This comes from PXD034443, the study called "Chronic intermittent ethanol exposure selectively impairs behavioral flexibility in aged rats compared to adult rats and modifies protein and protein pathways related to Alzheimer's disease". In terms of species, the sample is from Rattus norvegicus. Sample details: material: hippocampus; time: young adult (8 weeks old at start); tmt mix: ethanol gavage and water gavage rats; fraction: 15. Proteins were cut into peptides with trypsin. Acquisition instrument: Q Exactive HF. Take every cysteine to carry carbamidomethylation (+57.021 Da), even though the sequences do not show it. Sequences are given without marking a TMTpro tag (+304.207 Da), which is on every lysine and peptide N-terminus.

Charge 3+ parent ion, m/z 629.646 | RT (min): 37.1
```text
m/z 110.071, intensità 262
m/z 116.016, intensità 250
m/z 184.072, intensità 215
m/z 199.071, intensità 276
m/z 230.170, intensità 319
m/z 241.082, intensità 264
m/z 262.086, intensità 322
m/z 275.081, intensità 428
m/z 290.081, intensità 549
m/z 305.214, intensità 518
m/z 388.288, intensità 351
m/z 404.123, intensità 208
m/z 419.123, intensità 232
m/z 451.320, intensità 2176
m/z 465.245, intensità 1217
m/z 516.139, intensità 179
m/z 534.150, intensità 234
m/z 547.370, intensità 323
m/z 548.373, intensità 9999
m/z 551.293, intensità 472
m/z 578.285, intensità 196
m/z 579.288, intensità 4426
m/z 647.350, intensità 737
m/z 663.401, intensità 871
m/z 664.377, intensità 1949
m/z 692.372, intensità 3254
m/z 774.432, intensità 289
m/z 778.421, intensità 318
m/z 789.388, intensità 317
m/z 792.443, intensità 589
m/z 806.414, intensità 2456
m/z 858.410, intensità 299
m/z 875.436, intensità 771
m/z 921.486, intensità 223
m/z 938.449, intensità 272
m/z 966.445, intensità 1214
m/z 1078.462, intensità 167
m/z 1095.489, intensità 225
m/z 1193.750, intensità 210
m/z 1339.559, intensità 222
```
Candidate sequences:
  CNINCEEDPK (99%)
Calculated monoisotopic mass: 1885.9159 Da | Intensity explained: 88% | Organism: Rattus norvegicus | Observed mass: 1885.916 Da
Assigned peaks:
| m/z | ion |
|---|---|
| 548.373 | y2 |
| 579.288 | b2 |
| 692.372 | b3 |
| 806.414 | b4 |
| 451.320 | y1 |
| 664.377 | a3 |
| 465.245 | b1 |
| 966.445 | b5 |
| 663.401 | y3 |
| 792.443 | y4 |
| 290.081 | int CE |
| 305.214 | intact tag |
| 551.293 | a2 |
| 275.081 | int NC |
| 262.086 | int CE-CO |
| 778.421 | a4 |
| 789.388 | b4-NH3 |
| 774.432 | y4-H2O |
| 938.449 | a5 |
| 534.150 | int CEED |
| 419.123 | int CEE |
| 1095.489 | b6 |
| 921.486 | y5 |
| 1339.559 | b8 |
| 404.123 | int NCE |
| 1078.462 | b6-NH3 |